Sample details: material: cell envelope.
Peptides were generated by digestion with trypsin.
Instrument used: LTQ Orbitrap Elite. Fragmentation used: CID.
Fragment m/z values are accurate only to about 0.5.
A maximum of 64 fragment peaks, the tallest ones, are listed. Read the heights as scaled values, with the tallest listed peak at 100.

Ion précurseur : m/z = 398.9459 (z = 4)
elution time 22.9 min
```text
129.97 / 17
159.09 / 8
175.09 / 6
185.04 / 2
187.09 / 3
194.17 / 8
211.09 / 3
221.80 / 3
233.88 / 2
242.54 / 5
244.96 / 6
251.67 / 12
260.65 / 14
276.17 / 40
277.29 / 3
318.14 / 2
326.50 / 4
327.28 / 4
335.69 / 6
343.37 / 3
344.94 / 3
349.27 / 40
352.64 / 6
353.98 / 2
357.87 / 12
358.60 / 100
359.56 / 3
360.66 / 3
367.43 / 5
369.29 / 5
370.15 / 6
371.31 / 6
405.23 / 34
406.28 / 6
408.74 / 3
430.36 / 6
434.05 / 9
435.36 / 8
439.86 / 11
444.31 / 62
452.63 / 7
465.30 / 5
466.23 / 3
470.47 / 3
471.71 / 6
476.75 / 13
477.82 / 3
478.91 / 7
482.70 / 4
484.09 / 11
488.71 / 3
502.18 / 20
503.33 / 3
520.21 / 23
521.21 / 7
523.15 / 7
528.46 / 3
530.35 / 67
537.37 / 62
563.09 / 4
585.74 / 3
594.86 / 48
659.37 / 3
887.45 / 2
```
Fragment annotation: 159.09 imm W; 175.09 y1; 260.65 y4 2+; 276.17 y2; 358.60 b11 3+; 405.23 y3; 406.28 y3 M+1; 434.05 b13-H2O 3+ or b5-H2O; 439.86 b13 3+; 444.31 b10 2+; 502.18 y4-H2O; 503.33 y4-H2O M+1; 520.21 y4; 521.21 y4 M+1; 537.37 b11 2+; 594.86 b12 2+; 659.37 b13 2+; 887.45 b10
Likeliest peptide: GSGLHHAVGAWDETR (99%)
Molecular formula: C68H101N23O22 | Precursor error: +3.3 ppm | Explained intensity: 57% | Measured neutral mass: 1591.754 Da | Order taken from the database: G1-A10